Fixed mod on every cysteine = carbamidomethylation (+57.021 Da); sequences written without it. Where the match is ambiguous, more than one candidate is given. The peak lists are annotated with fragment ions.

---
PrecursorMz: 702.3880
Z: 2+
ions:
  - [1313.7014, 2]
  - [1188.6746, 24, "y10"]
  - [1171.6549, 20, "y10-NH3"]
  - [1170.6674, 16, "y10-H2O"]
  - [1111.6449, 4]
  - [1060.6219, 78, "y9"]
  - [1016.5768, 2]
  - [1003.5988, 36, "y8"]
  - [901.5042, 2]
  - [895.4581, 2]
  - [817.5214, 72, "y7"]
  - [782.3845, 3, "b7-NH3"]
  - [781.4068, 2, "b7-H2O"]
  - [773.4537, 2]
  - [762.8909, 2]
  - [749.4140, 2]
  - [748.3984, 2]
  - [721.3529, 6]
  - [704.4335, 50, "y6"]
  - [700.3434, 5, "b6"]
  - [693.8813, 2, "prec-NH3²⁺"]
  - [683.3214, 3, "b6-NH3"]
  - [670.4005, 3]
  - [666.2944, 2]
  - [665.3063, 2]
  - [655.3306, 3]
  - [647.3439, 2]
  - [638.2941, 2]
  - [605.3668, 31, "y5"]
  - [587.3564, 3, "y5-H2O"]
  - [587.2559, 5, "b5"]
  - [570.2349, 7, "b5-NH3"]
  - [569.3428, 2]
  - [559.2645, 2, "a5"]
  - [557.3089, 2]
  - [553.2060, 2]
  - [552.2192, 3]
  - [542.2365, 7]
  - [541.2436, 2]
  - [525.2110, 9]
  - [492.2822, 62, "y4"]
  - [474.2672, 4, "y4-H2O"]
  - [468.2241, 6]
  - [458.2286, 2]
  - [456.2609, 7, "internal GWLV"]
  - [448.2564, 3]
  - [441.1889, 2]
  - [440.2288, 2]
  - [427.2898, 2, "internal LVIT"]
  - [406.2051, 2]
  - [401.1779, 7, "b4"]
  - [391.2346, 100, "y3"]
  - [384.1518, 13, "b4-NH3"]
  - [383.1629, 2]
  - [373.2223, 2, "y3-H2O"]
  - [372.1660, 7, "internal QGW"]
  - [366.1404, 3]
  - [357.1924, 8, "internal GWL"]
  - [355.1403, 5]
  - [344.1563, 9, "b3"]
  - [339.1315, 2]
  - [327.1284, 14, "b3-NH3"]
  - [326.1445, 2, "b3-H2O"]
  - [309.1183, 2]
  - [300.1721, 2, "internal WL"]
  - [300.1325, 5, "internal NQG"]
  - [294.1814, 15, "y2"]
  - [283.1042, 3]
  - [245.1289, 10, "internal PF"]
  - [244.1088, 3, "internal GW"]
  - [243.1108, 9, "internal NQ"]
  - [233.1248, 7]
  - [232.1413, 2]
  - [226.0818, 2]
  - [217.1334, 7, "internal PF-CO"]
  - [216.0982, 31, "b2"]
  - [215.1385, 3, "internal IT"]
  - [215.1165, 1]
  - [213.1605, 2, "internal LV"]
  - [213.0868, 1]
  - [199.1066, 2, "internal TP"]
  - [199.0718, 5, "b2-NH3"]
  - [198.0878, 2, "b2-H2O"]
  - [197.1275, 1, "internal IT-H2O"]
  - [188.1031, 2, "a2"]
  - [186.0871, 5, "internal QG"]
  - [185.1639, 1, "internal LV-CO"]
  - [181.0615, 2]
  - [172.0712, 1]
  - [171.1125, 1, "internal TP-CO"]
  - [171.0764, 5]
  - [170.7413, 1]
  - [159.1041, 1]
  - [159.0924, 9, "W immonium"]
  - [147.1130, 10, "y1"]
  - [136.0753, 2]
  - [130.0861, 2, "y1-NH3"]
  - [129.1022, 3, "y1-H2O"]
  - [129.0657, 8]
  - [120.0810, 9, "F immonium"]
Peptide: TNQGWLVITPFK
ID confidence: firm, 99%
PTMs: none
Calculated mass: 1402.7609 Da
Error: +0.4 ppm
Matched intensity: 85%
Cleavages seen: 10 of 11
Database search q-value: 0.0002
Organism: Trichoplusia ni
Measured neutral mass: 1402.761 Da
Order taken from the database: T1-N2

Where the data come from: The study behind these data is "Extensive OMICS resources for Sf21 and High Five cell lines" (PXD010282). Species listed for the study: Spodoptera frugiperda and Trichoplusia ni. Peptides were generated by digestion with trypsin. Multiply charged fragments may be listed at their singly charged m/z, since the data were charge-deconvoluted.